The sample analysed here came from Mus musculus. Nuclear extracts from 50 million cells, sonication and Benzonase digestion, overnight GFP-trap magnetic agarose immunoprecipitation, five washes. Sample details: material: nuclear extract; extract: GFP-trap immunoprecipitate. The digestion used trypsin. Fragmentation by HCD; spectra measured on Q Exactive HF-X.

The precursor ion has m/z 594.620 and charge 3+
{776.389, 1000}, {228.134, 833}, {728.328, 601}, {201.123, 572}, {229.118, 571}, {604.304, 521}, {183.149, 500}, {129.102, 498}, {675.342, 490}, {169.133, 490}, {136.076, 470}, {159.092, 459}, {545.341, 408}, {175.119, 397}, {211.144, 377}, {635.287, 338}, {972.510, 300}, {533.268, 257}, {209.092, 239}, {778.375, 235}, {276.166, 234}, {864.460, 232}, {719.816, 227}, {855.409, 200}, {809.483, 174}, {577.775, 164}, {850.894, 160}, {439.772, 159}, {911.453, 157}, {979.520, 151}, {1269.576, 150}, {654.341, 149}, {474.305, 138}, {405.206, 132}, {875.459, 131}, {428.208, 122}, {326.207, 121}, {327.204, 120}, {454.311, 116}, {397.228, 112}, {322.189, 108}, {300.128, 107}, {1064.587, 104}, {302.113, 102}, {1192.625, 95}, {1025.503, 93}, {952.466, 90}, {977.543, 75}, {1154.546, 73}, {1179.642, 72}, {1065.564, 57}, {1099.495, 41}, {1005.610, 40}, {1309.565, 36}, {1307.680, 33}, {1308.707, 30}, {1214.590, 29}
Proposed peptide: GGLVWDENSSDGRYVK - very likely
Molecular formula: C77H116N22O27 | Monoisotopic mass: 1780.8380 Da | Bonds covered: 6 of 15 | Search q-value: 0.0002 | Protein's organism: Mus musculus | Order not shown by the fragments: G1-L3, S9-K16
Fragment ions:
{776.389, 1000} = ?, {228.134, 833} = b3, {728.328, 601} = y12 2+, {201.123, 572} = ?, {229.118, 571} = ?, {604.304, 521} = ?, {183.149, 500} = ?, {129.102, 498} = y1-H2O, {675.342, 490} = ?, {169.133, 490} = ?, {136.076, 470} = imm. Y, {159.092, 459} = imm. W, {545.341, 408} = ?, {175.119, 397} = ?, {211.144, 377} = ?, {635.287, 338} = y11 2+, {972.510, 300} = ?, {533.268, 257} = ?, {209.092, 239} = ?, {778.375, 235} = ?, {276.166, 234} = ?, {864.460, 232} = ?, {719.816, 227} = y12-NH3 2+, {855.409, 200} = ?, {809.483, 174} = ?, {577.775, 164} = y10 2+, {850.894, 160} = ?, {439.772, 159} = ?, {911.453, 157} = y8, {979.520, 151} = ?, {1269.576, 150} = y11, {654.341, 149} = ?, {474.305, 138} = ?, {405.206, 132} = ?, {875.459, 131} = ?, {428.208, 122} = ?, {326.207, 121} = ?, {327.204, 120} = b4, {454.311, 116} = ?, {397.228, 112} = ?, {322.189, 108} = ?, {300.128, 107} = ?, {1064.587, 104} = ?, {302.113, 102} = ?, {1192.625, 95} = ?, {1025.503, 93} = y9, {952.466, 90} = ?, {977.543, 75} = ?, {1154.546, 73} = y10, {1179.642, 72} = ?, {1065.564, 57} = ?, {1099.495, 41} = ?, {1005.610, 40} = ?, {1309.565, 36} = ?, {1307.680, 33} = ?, {1308.707, 30} = ?, {1214.590, 29} = ?
Further peaks fit a co-eluting peptide: VPLEKEIPVTAAQETR, 3+, precursor 594.33. Ions: y1 175.119, y2 276.166, y3 405.206, y4 533.268, y5 604.304, y6 675.342, y7 776.389, y8 875.459, y9 972.510